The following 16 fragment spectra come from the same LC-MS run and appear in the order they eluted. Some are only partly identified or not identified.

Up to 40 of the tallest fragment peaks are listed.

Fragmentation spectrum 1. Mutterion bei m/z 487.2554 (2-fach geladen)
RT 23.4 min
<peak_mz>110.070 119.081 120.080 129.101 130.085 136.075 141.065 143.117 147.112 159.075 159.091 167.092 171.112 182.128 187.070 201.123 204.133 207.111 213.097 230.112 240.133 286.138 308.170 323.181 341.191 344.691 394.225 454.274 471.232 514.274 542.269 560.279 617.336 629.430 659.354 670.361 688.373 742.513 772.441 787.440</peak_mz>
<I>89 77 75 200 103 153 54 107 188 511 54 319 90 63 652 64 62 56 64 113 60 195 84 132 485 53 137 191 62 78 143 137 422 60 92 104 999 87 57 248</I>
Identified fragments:
m/z 147.11: y1+
m/z 341.19: y2+
m/z 454.27: y3+
m/z 617.34: y4+
m/z 688.37: y5+
m/z 344.69: y5++
m/z 787.44: y6+
m/z 394.23: y6++
m/z 187.07: b2+
m/z 286.14: b3+
m/z 129.10: y1-H2O+
m/z 130.09: y1-NH3+
m/z 323.18: y2-H2O+
m/z 159.08: a2+
m/z 143.12: internal AV-CO
m/z 171.11: internal AV
m/z 308.17: internal LH[Carbamidomethyl]
m/z 471.23: internal YLH[Carbamidomethyl]
m/z 542.27: internal AYLH[Carbamidomethyl]
m/z 110.07: immonium H
m/z 136.08: immonium Y
Top hit: DAVAYLH[Carbamidomethyl]K
Probability correct: 0.75
Other contenders: something else 0.25

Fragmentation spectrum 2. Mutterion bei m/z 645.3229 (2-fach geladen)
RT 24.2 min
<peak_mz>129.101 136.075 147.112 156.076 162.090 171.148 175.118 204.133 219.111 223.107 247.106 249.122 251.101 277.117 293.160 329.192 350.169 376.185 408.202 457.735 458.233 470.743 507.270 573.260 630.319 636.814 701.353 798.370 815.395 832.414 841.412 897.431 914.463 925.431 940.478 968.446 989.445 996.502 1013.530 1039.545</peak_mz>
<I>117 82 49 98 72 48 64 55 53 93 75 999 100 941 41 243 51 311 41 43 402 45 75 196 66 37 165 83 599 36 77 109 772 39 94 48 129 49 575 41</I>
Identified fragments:
m/z 175.12: y1+
m/z 329.19: y3+
m/z 458.23: y4+
m/z 573.26: y5+
m/z 701.35: y6+
m/z 815.40: y7+
m/z 408.20: y7++
m/z 914.46: y8+
m/z 457.74: y8++
m/z 1013.53: y9+
m/z 507.27: y9++
m/z 277.12: b2+
m/z 376.19: b3+
m/z 832.41: b7+
m/z 798.37: y7-NH3+
m/z 897.43: y8-NH3+
m/z 996.50: y9-NH3+
m/z 249.12: a2+
m/z 636.81: prec-NH3++
m/z 136.08: immonium Y
Top hit: [Delta:H(2)C(2)]-SYVVNKDEGPR
Probability correct: 0.75
Other contenders: something else 0.25

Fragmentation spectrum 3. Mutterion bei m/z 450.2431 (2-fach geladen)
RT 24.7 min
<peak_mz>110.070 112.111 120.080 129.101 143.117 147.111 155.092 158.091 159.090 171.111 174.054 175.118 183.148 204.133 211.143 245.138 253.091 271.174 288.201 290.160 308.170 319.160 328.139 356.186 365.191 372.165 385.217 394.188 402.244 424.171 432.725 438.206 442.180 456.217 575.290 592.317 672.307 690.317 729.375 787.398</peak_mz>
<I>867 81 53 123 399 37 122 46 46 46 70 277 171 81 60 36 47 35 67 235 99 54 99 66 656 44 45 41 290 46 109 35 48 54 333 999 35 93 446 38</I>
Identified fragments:
m/z 175.12: y1+
m/z 288.20: y2+
m/z 402.24: y3+
m/z 592.32: y4+
m/z 729.38: y5+
m/z 365.19: y5++
m/z 171.11: b2+
m/z 308.17: b3+
m/z 158.09: y1-NH3+
m/z 271.17: y2-NH3+
m/z 385.22: y3-NH3+
m/z 575.29: y4-NH3+
m/z 290.16: b3-H2O+
m/z 143.12: a2+
m/z 328.14: internal HW[Trp->Kynurenin]
m/z 442.18: internal HW[Trp->Kynurenin]N
m/z 110.07: immonium H
m/z 159.09: immonium W
Top hit: GIHW[Trp->Kynurenin]NIR
Probability correct: 0.90
Other contenders: none close

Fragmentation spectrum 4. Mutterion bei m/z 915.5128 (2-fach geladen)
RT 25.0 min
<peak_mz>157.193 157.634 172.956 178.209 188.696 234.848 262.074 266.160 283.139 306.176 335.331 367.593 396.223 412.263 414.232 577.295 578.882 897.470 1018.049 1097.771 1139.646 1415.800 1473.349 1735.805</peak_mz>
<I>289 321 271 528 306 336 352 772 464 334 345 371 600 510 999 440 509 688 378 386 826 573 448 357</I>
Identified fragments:
m/z 412.26: y3+
m/z 1139.65: y11+
m/z 1415.80: y13+
m/z 414.23: b4+
m/z 577.30: b5+
m/z 283.14: b3-H2O+
m/z 396.22: b4-H2O+
Top hit: GDKIYINTSGIGVVHKK picked at isotope +1
Probability correct: 0.90
Other contenders: none close

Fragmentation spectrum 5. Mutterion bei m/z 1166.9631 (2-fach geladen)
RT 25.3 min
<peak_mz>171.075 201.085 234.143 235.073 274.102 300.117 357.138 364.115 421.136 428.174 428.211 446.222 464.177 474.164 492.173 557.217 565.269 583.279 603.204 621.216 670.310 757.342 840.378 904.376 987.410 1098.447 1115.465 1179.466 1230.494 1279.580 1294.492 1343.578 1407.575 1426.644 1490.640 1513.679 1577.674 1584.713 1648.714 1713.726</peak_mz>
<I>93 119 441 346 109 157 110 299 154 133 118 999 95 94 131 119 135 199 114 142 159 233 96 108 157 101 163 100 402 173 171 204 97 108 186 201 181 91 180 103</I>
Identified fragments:
m/z 234.14: y2+
m/z 446.22: y4+
m/z 583.28: y5+
m/z 670.31: y6+
m/z 757.34: y7+
m/z 1179.47: y10+
m/z 1294.49: y11+
m/z 1407.58: y12+
m/z 235.07: b2+
m/z 364.12: b3+
m/z 421.14: b4+
m/z 492.17: b5+
m/z 621.22: b6+
m/z 428.21: y4-H2O+
m/z 565.27: y5-H2O+
m/z 171.08: b2-CH4SO+
m/z 300.12: b3-CH4SO+
m/z 357.14: b4-CH4SO+
m/z 428.17: b5-CH4SO+
m/z 474.16: b5-H2O+
m/z 557.22: b6-CH4SO+
m/z 603.20: b6-H2O+
m/z 464.18: a5+
m/z 201.09: internal AE
m/z 274.10: internal SEG
Top hit: M[Oxidation]SEGAEASFIDQM[Dioxidation]MSSHPDSK
Probability correct: 0.55
Other contenders: M[Oxidation]SEGAEASFIDQMM[Dioxidation]SSHPDSK 0.35
The peaks do not settle the modification site.

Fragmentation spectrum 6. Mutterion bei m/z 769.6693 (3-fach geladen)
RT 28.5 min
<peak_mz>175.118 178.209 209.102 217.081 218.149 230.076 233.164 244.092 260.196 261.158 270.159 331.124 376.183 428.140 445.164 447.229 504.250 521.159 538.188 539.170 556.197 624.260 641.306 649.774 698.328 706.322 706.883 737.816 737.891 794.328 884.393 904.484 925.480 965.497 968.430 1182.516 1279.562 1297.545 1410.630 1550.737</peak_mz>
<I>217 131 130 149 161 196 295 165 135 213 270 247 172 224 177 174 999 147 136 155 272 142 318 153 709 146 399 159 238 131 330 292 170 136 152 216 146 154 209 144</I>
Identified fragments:
m/z 175.12: y1+
m/z 447.23: y5+
m/z 504.25: y6+
m/z 641.31: y7+
m/z 698.33: y8+
m/z 884.39: y10+
m/z 737.82: y15++
m/z 217.08: b2+
m/z 331.12: b3+
m/z 445.16: b4+
m/z 376.18: y9-H2O++
m/z 1182.52: y13-CH4SO+
m/z 1297.55: y14-CH4SO+
m/z 1410.63: y15-CH4SO+
m/z 428.14: b4-NH3+
m/z 556.20: b5-NH3+
m/z 230.08: internal N[Deamidated]N
m/z 233.16: internal LF-CO
m/z 244.09: internal DAG
m/z 261.16: internal LF
Top hit: TN[Deamidated]NNQLFLDTNM[Oxidation]DAGHGGASGR
Probability correct: 0.85
Other contenders: something else 0.15

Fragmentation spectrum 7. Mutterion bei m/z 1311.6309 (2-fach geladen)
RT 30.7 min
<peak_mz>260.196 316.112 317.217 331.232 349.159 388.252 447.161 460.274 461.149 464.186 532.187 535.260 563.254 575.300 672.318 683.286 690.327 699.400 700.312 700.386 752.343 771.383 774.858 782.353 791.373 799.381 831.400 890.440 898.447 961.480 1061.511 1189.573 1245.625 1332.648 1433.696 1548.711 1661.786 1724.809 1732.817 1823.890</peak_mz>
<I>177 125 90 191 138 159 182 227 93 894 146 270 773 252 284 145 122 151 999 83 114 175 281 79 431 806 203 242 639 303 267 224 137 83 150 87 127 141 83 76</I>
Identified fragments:
m/z 260.20: y2+
m/z 331.23: y3+
m/z 460.27: y4+
m/z 575.30: y5+
m/z 690.33: y6+
m/z 791.37: y7+
m/z 890.44: y8+
m/z 961.48: y9+
m/z 1245.63: y12+
m/z 1332.65: y13+
m/z 1433.70: y14+
m/z 1724.81: y16+
m/z 1823.89: y17+
m/z 349.16: b3+
m/z 464.19: b4+
m/z 563.25: b5+
m/z 700.31: b6+
m/z 799.38: b7+
m/z 898.45: b8+
m/z 1061.51: b9+
m/z 1189.57: b10+
m/z 1548.71: b14+
m/z 774.86: b14++
m/z 1661.79: b15+
m/z 831.40: b15++
m/z 1732.82: b16+
m/z 672.32: y6-H2O+
m/z 447.16: b4-NH3+
m/z 683.29: b6-NH3+
m/z 782.35: b7-NH3+
m/z 535.26: a5+
m/z 771.38: a7+
m/z 316.11: internal DEA
m/z 461.15: internal TDDE
Top hit: [Delta:H(2)C(2)]-QGHDVHVVYQTSGNIAVTDDEALK
Probability correct: 0.90
Other contenders: none close

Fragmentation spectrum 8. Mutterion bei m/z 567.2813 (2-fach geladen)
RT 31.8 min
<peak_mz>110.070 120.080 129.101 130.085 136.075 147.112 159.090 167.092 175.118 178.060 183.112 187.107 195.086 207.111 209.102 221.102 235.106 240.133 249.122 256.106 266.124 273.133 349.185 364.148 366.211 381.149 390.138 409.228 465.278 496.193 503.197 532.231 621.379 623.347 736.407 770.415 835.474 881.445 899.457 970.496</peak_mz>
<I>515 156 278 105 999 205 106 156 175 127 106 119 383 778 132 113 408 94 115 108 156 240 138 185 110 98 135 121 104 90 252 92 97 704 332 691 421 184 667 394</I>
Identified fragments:
m/z 366.21: y2+
m/z 465.28: y3+
m/z 623.35: y5+
m/z 770.42: y6+
m/z 899.46: y7+
m/z 970.50: y8+
m/z 235.11: b2+
m/z 364.15: b3+
m/z 349.19: y2-NH3+
m/z 881.45: y7-H2O+
m/z 207.11: a2+
m/z 120.08: immonium F
m/z 136.08: immonium Y
Top hit: YAEFGTVYR[Dimethyl]
Probability correct: 0.40
Other contenders: something else 0.60

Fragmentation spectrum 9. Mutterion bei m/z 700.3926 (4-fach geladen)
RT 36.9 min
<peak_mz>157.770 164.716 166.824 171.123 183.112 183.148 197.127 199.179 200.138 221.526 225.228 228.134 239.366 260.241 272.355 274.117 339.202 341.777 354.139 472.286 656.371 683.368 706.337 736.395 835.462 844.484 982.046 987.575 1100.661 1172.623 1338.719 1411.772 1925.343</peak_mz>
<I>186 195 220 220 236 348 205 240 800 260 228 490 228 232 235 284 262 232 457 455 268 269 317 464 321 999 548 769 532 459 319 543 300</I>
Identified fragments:
m/z 987.58: y8+
m/z 1100.66: y9+
m/z 1411.77: y12+
m/z 982.05: y17++
m/z 736.40: b7+
m/z 835.46: b8+
m/z 354.14: internal TDH
Top hit: VGLLTDHVPLNQVSSHLTEELIVRK picked at isotope +1
Probability correct: 0.60
Other contenders: something else 0.40

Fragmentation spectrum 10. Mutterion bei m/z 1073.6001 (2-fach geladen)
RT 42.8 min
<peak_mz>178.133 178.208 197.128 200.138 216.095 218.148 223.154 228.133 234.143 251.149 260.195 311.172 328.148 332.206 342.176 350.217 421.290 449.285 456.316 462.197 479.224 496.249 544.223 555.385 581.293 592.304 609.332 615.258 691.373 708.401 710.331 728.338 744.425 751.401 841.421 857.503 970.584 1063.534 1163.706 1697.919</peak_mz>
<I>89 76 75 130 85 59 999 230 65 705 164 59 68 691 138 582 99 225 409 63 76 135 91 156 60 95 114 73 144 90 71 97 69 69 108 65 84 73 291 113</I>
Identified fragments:
m/z 260.20: y2+
m/z 744.43: y6+
m/z 857.50: y7+
m/z 970.58: y8+
m/z 1697.92: y15+
m/z 251.15: b2+
m/z 350.22: b3+
m/z 449.29: b4+
m/z 1063.53: b10+
m/z 332.21: b3-H2O+
m/z 223.15: a2+
m/z 421.29: a4+
m/z 197.13: internal VP
m/z 200.14: internal NL-CO
m/z 228.13: internal NL
m/z 328.15: internal PTE
m/z 342.18: internal NNL
m/z 544.22: internal PTETD
m/z 615.26: internal PTETDA
Top hit: HIVVPTETDALLLE[Methyl]NNLIK
Probability correct: 0.35
Other contenders: something else 0.65

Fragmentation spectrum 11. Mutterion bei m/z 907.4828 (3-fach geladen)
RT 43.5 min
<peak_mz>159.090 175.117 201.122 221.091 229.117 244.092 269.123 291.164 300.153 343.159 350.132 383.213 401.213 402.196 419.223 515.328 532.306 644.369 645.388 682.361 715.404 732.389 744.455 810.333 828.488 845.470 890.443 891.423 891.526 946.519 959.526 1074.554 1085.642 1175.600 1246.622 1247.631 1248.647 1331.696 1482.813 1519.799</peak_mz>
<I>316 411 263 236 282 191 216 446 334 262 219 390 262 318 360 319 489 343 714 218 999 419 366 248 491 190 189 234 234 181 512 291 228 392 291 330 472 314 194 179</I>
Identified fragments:
m/z 291.16: y3+
m/z 419.22: y4+
m/z 532.31: y5+
m/z 645.39: y6+
m/z 744.46: y7+
m/z 891.53: y8+
m/z 1248.65: y11+
m/z 1175.60: y21++
m/z 732.39: b6+
m/z 845.47: b7+
m/z 946.52: b8+
m/z 1246.62: b11+
m/z 401.21: y4-H2O+
m/z 402.20: y4-NH3+
m/z 343.16: internal NDL
m/z 1247.63: b11+ 13C
Top hit: IKEDFVLTANDLINN[Deamidated]QFVLLQSGK
Probability correct: 0.50
Other contenders: IKEDFVLTANDLIN[Deamidated]NQFVLLQSGK 0.40; IKEDFVLTANDLINNQ[Deamidated]FVLLQSGK 0.10
The peaks do not settle the modification site.

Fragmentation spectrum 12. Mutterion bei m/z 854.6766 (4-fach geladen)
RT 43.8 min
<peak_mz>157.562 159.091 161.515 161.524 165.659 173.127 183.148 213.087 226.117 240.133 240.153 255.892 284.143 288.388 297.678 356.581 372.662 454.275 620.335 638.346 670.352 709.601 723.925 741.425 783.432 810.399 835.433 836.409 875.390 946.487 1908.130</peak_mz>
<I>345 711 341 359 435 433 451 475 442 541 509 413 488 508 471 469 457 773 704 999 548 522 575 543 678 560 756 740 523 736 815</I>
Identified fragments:
m/z 454.28: y4+
m/z 670.35: y6+
m/z 783.43: y7+
m/z 946.49: y8+
m/z 835.43: b7+
Top hit: LKDFVTMIQSFQVIDQNQDAFYITDHVAK picked at isotope +1
Probability correct: 0.60
Other contenders: something else 0.40

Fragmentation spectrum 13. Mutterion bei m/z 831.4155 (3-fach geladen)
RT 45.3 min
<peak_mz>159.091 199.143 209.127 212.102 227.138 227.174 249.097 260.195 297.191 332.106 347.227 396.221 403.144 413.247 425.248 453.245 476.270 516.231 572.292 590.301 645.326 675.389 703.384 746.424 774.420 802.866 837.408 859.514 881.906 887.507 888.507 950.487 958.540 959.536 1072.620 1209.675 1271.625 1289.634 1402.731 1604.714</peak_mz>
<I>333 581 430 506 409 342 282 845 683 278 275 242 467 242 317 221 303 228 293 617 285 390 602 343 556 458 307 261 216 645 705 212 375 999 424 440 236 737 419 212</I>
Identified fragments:
m/z 260.20: y2+
m/z 347.23: y3+
m/z 476.27: y4+
m/z 888.51: y7+
m/z 227.14: b2+
m/z 1604.71: b13+
m/z 802.87: b13++
m/z 209.13: b2-H2O+
m/z 199.14: a2+
m/z 159.09: immonium W
Top hit: [Delta:H(2)C(2)]-ISFSHYNTREDIDWLIESLK
Probability correct: 0.40
Other contenders: something else 0.60

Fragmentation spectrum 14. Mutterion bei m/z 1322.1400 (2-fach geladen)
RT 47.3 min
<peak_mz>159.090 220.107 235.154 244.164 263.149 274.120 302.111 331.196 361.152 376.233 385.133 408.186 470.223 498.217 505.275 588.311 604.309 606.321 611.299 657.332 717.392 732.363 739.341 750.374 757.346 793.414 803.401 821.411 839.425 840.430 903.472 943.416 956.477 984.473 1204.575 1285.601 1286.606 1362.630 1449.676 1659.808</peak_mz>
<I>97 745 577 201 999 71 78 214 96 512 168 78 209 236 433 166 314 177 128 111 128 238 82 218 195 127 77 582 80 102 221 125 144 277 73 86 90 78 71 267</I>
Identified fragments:
m/z 244.16: y2+
m/z 331.20: y3+
m/z 604.31: y5+
m/z 717.39: y6+
m/z 903.47: y7+
m/z 1204.58: y9+
m/z 1449.68: y12+
m/z 1659.81: y14+
m/z 263.15: b2+
m/z 376.23: b3+
m/z 505.28: b4+
m/z 606.32: b5+
m/z 750.37: b7+
m/z 821.41: b8+
m/z 984.47: b9+
m/z 588.31: b5-H2O+
m/z 732.36: b7-H2O+
m/z 803.40: b8-H2O+
m/z 235.15: a2+
m/z 793.41: a8+
m/z 956.48: a9+
m/z 274.12: internal IC[Carbamidomethyl]
m/z 302.11: internal WD
m/z 361.15: internal C[Carbamidomethyl]LS
m/z 159.09: immonium W
Top hit: [Delta:H(2)C(2)]-VHIETSGAYPLSGTWDWIC[Carbamidomethyl]LSPK
Probability correct: 0.90
Other contenders: none close

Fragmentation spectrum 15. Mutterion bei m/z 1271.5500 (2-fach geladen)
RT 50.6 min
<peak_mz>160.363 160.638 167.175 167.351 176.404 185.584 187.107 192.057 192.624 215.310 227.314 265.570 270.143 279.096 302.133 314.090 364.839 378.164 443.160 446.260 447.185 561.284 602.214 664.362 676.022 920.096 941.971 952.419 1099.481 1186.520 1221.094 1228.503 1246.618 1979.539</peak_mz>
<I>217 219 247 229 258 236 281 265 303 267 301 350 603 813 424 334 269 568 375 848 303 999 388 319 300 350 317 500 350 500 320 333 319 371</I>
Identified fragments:
m/z 446.26: y4+
m/z 561.28: y5+
m/z 952.42: y8+
m/z 1099.48: y9+
m/z 1186.52: y10+
m/z 279.10: b2+
m/z 378.16: b3+
m/z 447.19: b4-H2O+
m/z 302.13: internal DVS
Top hit: YDVSSIVSDFNESFFEDN[Deamidated]GLEK
Probability correct: 0.90
Other contenders: none close

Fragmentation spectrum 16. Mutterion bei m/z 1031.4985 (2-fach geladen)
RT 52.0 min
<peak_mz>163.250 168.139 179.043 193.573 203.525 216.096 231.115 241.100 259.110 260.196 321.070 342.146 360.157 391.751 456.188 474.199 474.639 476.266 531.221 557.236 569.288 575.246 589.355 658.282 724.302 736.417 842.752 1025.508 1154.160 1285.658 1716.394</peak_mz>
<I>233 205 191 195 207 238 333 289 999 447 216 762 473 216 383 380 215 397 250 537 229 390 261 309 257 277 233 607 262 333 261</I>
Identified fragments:
m/z 260.20: y2+
m/z 476.27: y4+
m/z 589.36: y5+
m/z 736.42: y6+
m/z 1025.51: y9+
m/z 1285.66: y11+
m/z 259.11: b2+
m/z 360.16: b3+
m/z 474.20: b4+
m/z 575.25: b5+
m/z 241.10: b2-H2O+
m/z 342.15: b3-H2O+
m/z 456.19: b4-H2O+
m/z 557.24: b5-H2O+
m/z 658.28: b6-H2O+
m/z 231.12: a2+
m/z 216.10: internal TN
Top hit: [Delta:H(2)C(2)]-MTTNTTTFLSSDFLTDIK
Probability correct: 0.90
Other contenders: none close

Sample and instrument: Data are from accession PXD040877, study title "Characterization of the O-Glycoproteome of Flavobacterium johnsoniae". The sample was prepared from Flavobacterium johnsoniae UW101. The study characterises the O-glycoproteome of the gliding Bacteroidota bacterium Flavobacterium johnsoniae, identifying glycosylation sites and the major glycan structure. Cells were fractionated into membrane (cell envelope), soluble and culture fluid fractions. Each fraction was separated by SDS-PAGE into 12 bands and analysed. Sample details: strain: UW101; material: soluble fraction; extract: SDS-PAGE gel bands, trypsin digest. The peptides come from proteins digested with trypsin. The spectra were recorded on Orbitrap Fusion Lumos.